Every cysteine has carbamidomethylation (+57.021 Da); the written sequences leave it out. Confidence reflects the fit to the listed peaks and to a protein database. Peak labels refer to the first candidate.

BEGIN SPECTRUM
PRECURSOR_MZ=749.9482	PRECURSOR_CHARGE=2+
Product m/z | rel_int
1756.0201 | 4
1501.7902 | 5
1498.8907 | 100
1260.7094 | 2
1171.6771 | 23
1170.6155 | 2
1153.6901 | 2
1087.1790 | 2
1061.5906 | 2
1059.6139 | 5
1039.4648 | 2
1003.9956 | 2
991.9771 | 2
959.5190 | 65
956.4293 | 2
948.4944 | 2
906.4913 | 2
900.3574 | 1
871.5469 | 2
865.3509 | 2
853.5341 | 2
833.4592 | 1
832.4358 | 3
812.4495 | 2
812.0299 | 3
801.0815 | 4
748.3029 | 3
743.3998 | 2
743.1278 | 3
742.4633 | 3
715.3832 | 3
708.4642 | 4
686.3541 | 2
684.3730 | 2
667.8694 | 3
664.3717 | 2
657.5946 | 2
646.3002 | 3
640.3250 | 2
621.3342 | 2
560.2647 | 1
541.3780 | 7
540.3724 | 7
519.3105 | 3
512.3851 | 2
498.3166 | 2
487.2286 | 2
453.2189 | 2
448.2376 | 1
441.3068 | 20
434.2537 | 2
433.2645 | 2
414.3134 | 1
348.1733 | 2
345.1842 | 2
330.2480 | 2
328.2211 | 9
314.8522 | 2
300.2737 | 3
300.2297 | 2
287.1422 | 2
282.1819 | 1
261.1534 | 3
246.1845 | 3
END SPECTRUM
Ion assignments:
| m/z | ion |
|---|---|
| 448.2376 | y4+ |
| 959.5190 | y9+ |
| 1171.6771 | y11+ |
| 328.2211 | b2+ |
| 441.3068 | b3+ |
| 540.3724 | b4+ |
| 708.4642 | b6+ |
| 300.2297 | a2+ |
| 1498.8907 | prec+ |
| 282.1819 | int PAL |
Peptide candidates:
- K(+86.04)ILVPALMVTAEK	40%
Precursor neutral mass: 1497.882 Da

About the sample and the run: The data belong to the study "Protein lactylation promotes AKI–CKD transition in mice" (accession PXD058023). Source organism: Mus musculus. Sample details: material: kidney. Proteolytic enzyme: trypsin. Acquired on timsTOF Pro. Peaks come from MaxQuant's processed lists, in which most multiply charged fragments are given as 1+.